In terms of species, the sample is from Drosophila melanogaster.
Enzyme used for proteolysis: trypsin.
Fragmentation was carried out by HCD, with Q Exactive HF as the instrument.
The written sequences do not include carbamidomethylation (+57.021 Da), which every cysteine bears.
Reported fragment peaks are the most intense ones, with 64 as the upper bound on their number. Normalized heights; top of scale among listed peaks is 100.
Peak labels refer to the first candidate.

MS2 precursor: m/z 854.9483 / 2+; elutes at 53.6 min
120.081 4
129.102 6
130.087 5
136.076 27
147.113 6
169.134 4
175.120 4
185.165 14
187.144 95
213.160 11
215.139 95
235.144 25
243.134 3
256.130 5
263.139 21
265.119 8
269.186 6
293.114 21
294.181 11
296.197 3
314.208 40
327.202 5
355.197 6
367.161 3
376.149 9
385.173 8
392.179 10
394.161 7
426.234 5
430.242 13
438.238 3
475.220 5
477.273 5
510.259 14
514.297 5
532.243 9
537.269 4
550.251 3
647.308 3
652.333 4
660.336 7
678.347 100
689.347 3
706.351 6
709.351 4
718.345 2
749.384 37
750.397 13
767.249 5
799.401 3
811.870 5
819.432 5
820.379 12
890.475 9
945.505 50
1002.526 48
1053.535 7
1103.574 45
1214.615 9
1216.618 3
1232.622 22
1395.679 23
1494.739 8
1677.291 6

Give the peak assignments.
y1 147.113, y2 294.181, y4 510.259, y6 678.347, y7 749.384, y9 945.505, y10 1002.526, y11 1103.574, y12 1232.622, y13 1395.679, y14 1494.739, b2 215.139, b3 314.208, b4 477.273, y1-H2O 129.102, y1-NH3 130.087, y6-H2O 660.336, y12-H2O 1214.615, b3-H2O 296.197, b6-H2O 689.347, a2 187.144, int IV-CO 185.165, int IV 213.160, int VY-CO 235.144, int TGP 256.130, int VY 263.139, int YE-CO 265.119, int YE 293.114, int TGPV 355.197, int YET-H2O 376.149, int ETGP 385.173, int VYE 392.179, int YET 394.161, int PASEF 532.243, immonium F 120.081, immonium Y 136.076

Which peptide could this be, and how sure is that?
TIVYETGPVAPASEFK
How sure: 99%

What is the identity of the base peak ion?
The signal at m/z 678.347 corresponds to y6, namely the last 6 residues (PASEFK), charge 1+.

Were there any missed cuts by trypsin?
No site was missed.

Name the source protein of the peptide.
Zormin, isoform J (zormin, M9PBJ1), residues 2343 to 2358; the same sequence is also encoded elsewhere (other genes: 2).

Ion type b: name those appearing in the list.
b2, b3 and b4.